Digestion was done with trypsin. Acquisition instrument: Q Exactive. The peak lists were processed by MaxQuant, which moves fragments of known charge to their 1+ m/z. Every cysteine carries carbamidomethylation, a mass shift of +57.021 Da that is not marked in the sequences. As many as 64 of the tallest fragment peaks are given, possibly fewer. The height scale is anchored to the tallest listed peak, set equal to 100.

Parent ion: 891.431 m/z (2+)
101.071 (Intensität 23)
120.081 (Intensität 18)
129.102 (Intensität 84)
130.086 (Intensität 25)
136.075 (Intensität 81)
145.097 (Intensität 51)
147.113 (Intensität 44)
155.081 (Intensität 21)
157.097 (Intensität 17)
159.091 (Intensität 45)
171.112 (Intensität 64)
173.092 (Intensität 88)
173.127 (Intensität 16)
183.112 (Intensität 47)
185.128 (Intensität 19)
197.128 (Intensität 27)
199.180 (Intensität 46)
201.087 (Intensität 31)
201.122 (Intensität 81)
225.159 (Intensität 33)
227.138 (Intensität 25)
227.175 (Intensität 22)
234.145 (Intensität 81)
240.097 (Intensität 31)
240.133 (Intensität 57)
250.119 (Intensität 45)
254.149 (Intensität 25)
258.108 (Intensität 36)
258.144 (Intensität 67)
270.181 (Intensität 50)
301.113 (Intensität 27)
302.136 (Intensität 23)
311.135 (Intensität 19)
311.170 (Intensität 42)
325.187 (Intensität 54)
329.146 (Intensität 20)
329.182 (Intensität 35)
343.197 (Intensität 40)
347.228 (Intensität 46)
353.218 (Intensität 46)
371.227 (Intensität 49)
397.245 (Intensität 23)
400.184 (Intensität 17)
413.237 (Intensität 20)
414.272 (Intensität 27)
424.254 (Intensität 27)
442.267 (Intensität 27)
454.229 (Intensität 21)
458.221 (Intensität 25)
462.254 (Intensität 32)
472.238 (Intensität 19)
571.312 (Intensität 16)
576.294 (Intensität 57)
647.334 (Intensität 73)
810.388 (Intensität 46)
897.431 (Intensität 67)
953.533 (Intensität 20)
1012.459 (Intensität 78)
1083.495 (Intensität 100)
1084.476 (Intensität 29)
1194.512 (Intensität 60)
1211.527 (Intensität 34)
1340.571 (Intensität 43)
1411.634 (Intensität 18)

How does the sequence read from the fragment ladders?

Since the precursor at m/z 891.431 has charge 2+, its neutral mass is 1780.847 Da.

Stepping through the y ions from the C-terminus, beginning from water plus a proton (19.018):
y1 147.113: +128.095 = K
y2 234.145: +87.032 = S
y3 347.228: +113.083 = L/I
y4 462.254: +115.026 = D
y5 576.294: +114.040 = N
y6 647.334: +71.040 = A
y7 810.388: +163.054 = Y
y8 897.431: +87.043 = S
y9 1012.459: +115.028 = D
y10 1083.495: +71.036 = A
y? 1411.634: +328.139 = an open gap
Delta (MH+ - last y): 370.22 = an open gap

For the b series, read from the N-terminus and start from a proton (1.007):
b2 171.112: +170.105 = possibly A + V, or G + L/I (order not shown)
b3 270.181: +99.069 = V
b4 371.227: +101.046 = T
b5 442.267: +71.040 = A
b6 571.312: +129.045 = E

Across the two ladders, b 571.312 to the complement of y 1083.495: 128.06 = Q

Partial sequence: (170.105 Da)VTAEQADSYANDLSK. Read L as L or I.

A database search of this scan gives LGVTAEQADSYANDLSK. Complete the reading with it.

The gap of 170.105 is LG, calculated 170.106.
Its calculated mass is 1780.848 Da, and the precursor gives 1780.847.

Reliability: very strong
Peak identities:
147.11	y1
234.15	y2
347.23	y3
462.25	y4
576.29	y5
647.33	y6
810.39	y7
897.43	y8
1012.46	y9
1083.50	y10
1411.63	y13
171.11	b2
270.18	b3
371.23	b4
442.27	b5
571.31	b6
129.10	y1-H2O
130.09	y1-NH3
1194.51	y11-NH3
353.22	b4-H2O
424.25	b5-H2O
414.27	a5
145.10	int. TA-CO
155.08	int. TA-H2O
157.10	int. GV
173.09	int. TA
173.13	int. VT-CO
183.11	int. VT-H2O
201.09	int. AE
201.12	int. VT
240.10	int. EQ-H2O
240.13	int. GVT-H2O
258.11	int. EQ
258.14	int. GVT
301.11	int. AND
302.14	int. TAE
311.14	int. AEQ-H2O
329.15	int. AEQ
329.18	int. GVTA
400.18	int. AEQA
101.07	imm Q
136.08	imm Y